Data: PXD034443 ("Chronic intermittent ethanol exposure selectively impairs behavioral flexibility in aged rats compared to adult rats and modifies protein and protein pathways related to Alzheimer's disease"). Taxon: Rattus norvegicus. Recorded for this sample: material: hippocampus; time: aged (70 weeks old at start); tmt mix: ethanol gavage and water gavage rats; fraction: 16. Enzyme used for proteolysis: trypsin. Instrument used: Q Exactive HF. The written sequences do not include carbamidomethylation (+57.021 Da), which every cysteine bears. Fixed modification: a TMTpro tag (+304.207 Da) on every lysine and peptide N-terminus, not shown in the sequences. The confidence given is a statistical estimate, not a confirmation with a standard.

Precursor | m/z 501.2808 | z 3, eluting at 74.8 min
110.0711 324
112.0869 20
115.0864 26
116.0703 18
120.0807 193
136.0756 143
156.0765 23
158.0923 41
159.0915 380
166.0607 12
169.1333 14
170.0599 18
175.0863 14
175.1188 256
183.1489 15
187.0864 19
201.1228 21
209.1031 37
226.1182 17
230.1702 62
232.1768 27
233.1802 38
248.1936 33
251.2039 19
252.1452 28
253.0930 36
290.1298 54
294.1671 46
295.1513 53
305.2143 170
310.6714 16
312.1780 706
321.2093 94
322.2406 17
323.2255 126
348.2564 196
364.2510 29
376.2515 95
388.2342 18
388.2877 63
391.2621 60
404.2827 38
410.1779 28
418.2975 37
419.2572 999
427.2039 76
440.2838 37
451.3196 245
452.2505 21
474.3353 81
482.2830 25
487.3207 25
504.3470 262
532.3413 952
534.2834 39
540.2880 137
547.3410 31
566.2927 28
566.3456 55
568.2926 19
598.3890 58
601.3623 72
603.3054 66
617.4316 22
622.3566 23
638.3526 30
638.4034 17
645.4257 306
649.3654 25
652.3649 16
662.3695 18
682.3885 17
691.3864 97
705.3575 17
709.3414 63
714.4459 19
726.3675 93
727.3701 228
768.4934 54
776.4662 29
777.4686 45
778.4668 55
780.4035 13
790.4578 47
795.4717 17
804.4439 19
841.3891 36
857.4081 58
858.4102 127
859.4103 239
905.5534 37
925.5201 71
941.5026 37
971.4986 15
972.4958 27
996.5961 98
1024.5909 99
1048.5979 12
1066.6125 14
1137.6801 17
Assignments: {"b1": 419.2572, "b2": 532.3413, "y2": 312.1780, "immonium W": 159.0915, "immonium H": 110.0711, "b3": 645.4257, "a2": 504.3470, "y1": 175.1188, "tag ion": 305.2143, "y4": 540.2880, "y5": 726.3675, "y3": 427.2039, "y5-NH3": 709.3414, "a1": 391.2621, "y6": 857.4081, "y2-NH3": 295.1513, "y2-H2O": 294.1671, "y1-NH3": 158.0923, "internal DH": 253.0930, "b4": 776.4662, "y3-NH3": 410.1779, "a3": 617.4316, "immonium R-NH3": 112.0869}
Best match: NIIMWLDHR
Assignment confidence: 99%
Mods: only the fixed ones
Elemental formula: C62[13C]7H109N17[15N]2O16S
Intensity explained: 56%
Bonds covered: 8 of 8
Neutral mass: 1500.821 Da